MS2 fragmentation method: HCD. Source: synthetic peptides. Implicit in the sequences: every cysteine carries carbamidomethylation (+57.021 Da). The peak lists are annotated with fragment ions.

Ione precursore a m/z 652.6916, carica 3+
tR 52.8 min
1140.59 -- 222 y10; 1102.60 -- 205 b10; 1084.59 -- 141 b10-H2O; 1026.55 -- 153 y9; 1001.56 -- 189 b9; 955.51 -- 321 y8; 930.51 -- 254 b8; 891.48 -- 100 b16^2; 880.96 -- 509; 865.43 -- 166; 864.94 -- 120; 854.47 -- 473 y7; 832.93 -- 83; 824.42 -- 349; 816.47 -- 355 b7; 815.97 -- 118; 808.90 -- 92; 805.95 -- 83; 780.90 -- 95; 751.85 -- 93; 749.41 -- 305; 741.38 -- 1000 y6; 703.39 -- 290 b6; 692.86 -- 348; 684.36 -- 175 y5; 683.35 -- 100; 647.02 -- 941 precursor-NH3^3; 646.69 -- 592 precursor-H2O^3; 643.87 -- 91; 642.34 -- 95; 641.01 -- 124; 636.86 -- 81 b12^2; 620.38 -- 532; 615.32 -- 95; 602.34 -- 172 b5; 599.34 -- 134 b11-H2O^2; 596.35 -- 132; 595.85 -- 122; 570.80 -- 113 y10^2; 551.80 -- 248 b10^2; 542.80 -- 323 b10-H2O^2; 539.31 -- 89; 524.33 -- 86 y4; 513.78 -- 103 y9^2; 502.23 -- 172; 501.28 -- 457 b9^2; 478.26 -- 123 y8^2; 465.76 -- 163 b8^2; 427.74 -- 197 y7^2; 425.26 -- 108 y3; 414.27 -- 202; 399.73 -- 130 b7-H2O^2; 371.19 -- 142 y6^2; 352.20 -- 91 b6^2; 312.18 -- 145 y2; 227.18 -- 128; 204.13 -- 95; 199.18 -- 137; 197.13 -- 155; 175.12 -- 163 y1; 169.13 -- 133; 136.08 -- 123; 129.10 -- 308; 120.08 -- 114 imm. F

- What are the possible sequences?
  #1 RGFLQTLNATLGCVLHR (prob. 99%)

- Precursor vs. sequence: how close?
  The m/z calculates to 652.6914, so the error is +0.3 ppm.

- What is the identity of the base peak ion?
  m/z 741.38 is y6: the last 6 residues (GCVLHR), charge 1+.

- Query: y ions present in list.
  y1, y2, y3, y4, y5, y6, y7, y8, y9 and y10.